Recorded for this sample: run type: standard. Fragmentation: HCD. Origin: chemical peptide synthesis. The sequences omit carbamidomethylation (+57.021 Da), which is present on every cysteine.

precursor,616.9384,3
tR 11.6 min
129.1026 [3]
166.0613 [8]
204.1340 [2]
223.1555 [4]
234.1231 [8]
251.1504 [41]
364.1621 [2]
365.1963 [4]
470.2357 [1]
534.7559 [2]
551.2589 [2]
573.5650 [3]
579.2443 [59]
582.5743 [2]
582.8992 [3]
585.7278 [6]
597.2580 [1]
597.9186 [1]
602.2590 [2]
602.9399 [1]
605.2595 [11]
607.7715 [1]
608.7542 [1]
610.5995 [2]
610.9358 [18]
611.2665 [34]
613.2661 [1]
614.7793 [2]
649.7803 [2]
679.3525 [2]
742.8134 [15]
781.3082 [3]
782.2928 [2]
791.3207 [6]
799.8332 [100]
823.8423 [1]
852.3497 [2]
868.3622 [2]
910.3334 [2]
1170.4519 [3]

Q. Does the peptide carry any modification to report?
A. No reportable modification.

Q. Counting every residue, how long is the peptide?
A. The peptide is 15 residues long.

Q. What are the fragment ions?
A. y2 204.1340; y3 364.1621; y6 781.3082; y7 910.3334; y9 1170.4519; y9^2 585.7278; y10^2 649.7803; y12^2 742.8134; y13^2 799.8332; y14^2 868.3622; y14^3 579.2443; b2 251.1504; b3 365.1963; b5 551.2589; b6 679.3525; b8^2 470.2357; b9^2 534.7559; b10^2 614.7793; y1-H2O 129.1026; y13-NH3^2 791.3207; a2 223.1555; prec-H2O^3 610.9358; prec-NH3^3 611.2665

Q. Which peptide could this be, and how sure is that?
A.
#1 IHNGEKPYECQECGK (0.99)